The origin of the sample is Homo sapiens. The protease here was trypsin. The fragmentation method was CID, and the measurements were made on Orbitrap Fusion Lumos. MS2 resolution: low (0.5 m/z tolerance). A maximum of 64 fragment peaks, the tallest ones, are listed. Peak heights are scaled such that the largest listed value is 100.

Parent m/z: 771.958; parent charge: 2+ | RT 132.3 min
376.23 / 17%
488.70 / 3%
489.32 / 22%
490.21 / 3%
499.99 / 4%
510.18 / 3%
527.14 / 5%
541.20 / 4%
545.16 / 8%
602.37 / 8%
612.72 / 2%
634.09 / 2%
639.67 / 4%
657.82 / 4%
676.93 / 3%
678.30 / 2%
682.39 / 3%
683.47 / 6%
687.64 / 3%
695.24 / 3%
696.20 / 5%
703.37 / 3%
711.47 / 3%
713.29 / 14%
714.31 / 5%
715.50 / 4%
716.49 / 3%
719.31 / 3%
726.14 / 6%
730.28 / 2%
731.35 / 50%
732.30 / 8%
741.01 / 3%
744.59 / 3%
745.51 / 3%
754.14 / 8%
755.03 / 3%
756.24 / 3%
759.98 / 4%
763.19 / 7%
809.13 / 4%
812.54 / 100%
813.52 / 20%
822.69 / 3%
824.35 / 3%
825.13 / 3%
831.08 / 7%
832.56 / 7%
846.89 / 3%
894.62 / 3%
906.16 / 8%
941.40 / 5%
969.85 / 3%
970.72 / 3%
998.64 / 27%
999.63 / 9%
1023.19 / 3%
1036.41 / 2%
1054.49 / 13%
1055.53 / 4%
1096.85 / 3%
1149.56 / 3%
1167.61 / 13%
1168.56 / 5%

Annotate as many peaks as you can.
376.23 y(1) | 489.32 y(2) | 490.21 y(2) isotope | 527.14 b(5)-H2O | 545.16 b(5) | 602.37 y(3) | 713.29 b(6)-H2O | 731.35 b(6) | 732.30 b(6) isotope | 812.54 y(5) | 813.52 y(5) isotope | 941.40 b(8) | 998.64 y(6) | 999.63 y(6) isotope | 1036.41 b(9)-H2O | 1054.49 b(9) | 1055.53 b(9) isotope | 1149.56 b(10)-H2O | 1167.61 b(10) | 1168.56 b(10) isotope

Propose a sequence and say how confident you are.
LDTSQWPLLLK(tmt)
Confidence in the match: 0.99
Alternative assignments: nothing close

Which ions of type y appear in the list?
y1, y2, y3, y5 and y6.

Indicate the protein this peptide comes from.
H/ACA ribonucleoprotein complex subunit DKC1 (DKC1, O60832), residues 47 to 57.